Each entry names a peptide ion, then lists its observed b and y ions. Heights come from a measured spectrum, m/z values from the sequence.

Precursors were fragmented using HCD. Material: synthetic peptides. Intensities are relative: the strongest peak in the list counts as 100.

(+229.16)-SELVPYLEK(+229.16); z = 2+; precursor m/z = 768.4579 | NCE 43
317.202	22	b1
376.276	36	y1
446.245	100	b2
505.318	15	y2
559.329	67	b3
618.402	11	y3
658.397	25	b4
755.450	1	b5
781.466	5	y4
878.518	31	y5
918.513	2	b6
977.587	3	y6

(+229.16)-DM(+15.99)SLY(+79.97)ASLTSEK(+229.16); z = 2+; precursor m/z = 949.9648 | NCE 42
345.197	100	b1
376.276	73	y1
492.233	7	b2
505.318	22	y2
579.265	7	b3
592.350	36	y3
692.349	5	b4
693.398	26	y4
806.482	12	y5
893.514	13	y6
935.378	2	b5
964.551	11	y7
1006.415	1	b6
1207.581	4	y8
1320.665	3	y9
1407.697	1	y10

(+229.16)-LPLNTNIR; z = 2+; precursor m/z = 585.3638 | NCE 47
175.119	65	y1
288.203	12	y2
343.254	100	b1
402.246	11	y3
440.307	10	b2
503.294	7	y4
553.391	32	b3
617.337	15	y5
667.434	19	b4
730.421	8	y6
768.482	5	b5
827.473	37	y7
882.525	4	b6

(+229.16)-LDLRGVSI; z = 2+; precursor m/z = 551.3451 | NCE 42
132.102	14	y1
219.134	26	y2
343.254	29	b1
364.237	17	b4++
392.748	6	b5++
442.282	6	b6++
458.281	100	b2
485.798	15	b7++
531.325	46	y5
571.365	16	b3
644.409	81	y6
759.436	11	y7

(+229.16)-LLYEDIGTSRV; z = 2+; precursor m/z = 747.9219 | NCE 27
343.254	24	b1
361.219	2	y3
456.338	15	b2
519.289	4	y5
619.402	7	b3
632.373	100	y6
689.382	20	b10++
863.471	72	b5
876.442	5	y8
976.555	6	b6
1033.577	2	b7
1039.505	9	y9
1134.624	3	b8
1152.589	12	y10

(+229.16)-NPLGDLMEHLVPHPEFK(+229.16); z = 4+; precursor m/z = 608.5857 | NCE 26
375.223	100	y4++
444.926	18	y9+++
523.344	18	y2
569.315	27	y12+++
598.355	9	y8++
618.816	18	b9++
637.000	9	b15+++
666.885	18	y9++
675.358	9	b10++
724.892	27	b11++
726.398	27	b5
731.406	9	y10++
749.440	9	y4
839.482	9	b6
841.948	55	b13++

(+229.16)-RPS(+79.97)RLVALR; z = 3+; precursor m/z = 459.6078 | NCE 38
175.119	100	y1
193.639	8	b1++
242.166	6	b2++
286.200	2	y5++
288.203	5	y2
359.240	31	y3
364.250	26	y6++
386.271	17	b1
403.715	3	b4++
458.309	41	y4
460.257	22	b5++
483.324	9	b2
509.792	9	b6++
545.310	17	b7++
571.393	40	y5
727.494	2	y6

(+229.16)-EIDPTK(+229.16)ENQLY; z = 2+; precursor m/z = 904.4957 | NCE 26
359.213	15	b1
472.297	10	b2
571.845	4	b6++
587.324	100	b3
636.366	10	b7++
693.387	12	b8++
757.417	46	b9++
785.424	1	b5
813.959	55	b10++
1023.567	3	y6
1221.668	54	y8
1336.695	7	y9
1449.779	4	y10

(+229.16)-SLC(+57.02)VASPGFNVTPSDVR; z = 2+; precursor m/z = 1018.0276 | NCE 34
175.119	13	y1
274.187	100	y2
317.202	17	b1
389.214	2	y3
430.286	16	b2
573.299	15	y5
590.317	28	b3
674.347	6	y6
689.385	24	b4
760.422	33	b5
773.415	3	y7
847.455	41	b6
887.458	4	y8
1001.529	3	b8
1091.548	3	y10
1148.597	4	b9
1188.601	29	y11
1262.640	5	b10
1275.633	14	y12
1346.670	13	y13
1361.708	5	b11
1445.738	5	y14
1462.756	6	b12
1605.769	4	y15
1718.853	1	y16
1761.868	4	b15

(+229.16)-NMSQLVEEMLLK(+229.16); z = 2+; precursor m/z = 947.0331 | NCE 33
344.213	48	b1
376.276	100	y1
475.254	40	b2
489.360	48	y2
562.286	35	b3
602.444	27	y3
690.344	51	b4
733.484	32	y4
775.430	9	y11++
803.428	58	b5
862.527	30	y5
902.497	53	b6
991.570	48	y6
1031.539	32	b7
1090.638	36	y7
1160.582	39	b8
1203.722	20	y8
1291.622	32	b9
1331.781	13	y9
1404.706	28	b10
1418.813	19	y10
1517.791	16	b11
1549.853	7	y11